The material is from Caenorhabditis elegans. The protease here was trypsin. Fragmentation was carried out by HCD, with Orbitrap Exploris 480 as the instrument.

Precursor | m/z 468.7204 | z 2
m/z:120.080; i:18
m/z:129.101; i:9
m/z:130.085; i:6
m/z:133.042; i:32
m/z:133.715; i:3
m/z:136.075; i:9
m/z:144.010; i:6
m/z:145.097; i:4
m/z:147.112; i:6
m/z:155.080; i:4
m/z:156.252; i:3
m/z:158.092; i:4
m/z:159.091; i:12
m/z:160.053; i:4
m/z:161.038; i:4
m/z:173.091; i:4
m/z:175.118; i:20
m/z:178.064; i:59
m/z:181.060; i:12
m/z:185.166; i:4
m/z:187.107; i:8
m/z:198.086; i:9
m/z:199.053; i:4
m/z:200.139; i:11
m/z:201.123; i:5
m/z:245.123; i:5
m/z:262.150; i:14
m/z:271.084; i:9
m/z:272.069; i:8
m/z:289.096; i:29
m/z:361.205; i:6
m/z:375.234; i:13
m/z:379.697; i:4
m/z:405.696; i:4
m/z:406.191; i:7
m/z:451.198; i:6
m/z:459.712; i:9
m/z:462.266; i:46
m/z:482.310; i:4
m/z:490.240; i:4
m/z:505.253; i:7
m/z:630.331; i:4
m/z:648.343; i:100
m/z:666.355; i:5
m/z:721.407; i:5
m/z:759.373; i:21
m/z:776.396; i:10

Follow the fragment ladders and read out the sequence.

Precursor at m/z 468.7204 and 2+, hence neutral mass 935.426 Da.

The y ladder begins at 19.018 (water plus a proton) and is read from the C-terminus:
y1 175.118: +156.100 = R
y2 262.150: +87.032 = S
y3 375.234: +113.084 = L/I
y4 462.266: +87.032 = S
y5 648.343: +186.077 = W
y6 776.396: +128.053 = Q
From the last y ion to the whole peptide (MH+): 160.04 = C(+57.02)

The sequence assigned to this spectrum is C(+57.02)QWSLSR, and its computed mass is 935.428 Da. The steps do not tell L from I, so the letters chosen there are not shown by the ladders.

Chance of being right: 0.99
Fragment annotation: 133.042: a1, 158.092: y1-NH3, 159.091: Imm-W, 175.118: y1, 201.123: internal-SL, 245.123: y2-NH3, 262.150: y2, 271.084: b2-H2O, 272.069: b2-NH3, 289.096: b2, 375.234: y3, 379.697: y6-H2O 2+, 459.712: precursor-H2O 2+, 462.266: y4, 630.331: y5-H2O, 648.343: y5, 759.373: y6-NH3, 776.396: y6